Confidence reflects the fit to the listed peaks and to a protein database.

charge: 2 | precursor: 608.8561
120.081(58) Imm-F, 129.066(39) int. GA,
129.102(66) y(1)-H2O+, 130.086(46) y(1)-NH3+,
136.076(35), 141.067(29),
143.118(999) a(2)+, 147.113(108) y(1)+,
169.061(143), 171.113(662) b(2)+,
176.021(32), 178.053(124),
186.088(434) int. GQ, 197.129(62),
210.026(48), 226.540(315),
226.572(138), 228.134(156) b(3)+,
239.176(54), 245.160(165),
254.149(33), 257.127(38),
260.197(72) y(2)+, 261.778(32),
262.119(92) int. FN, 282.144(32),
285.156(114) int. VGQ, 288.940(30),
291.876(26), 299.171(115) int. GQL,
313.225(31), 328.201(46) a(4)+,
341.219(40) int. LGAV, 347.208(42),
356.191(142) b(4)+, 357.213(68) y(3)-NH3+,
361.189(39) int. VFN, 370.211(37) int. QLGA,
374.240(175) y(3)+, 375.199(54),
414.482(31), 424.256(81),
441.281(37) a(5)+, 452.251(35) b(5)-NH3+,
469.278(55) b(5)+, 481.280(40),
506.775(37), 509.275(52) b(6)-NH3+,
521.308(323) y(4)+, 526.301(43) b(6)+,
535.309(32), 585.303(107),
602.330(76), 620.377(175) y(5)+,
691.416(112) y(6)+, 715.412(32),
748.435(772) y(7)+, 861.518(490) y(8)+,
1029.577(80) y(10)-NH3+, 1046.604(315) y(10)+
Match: AVGQLGAVFNIK
Estimated probability: 99%
Modified residues: none
Mass error: +0.1 ppm
Matched intensity: 76%

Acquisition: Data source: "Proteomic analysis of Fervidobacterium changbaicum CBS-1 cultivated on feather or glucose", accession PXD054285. The specimen is from Fervidobacterium changbaicum. Protease used: trypsin. Data acquired on Orbitrap Exploris 480.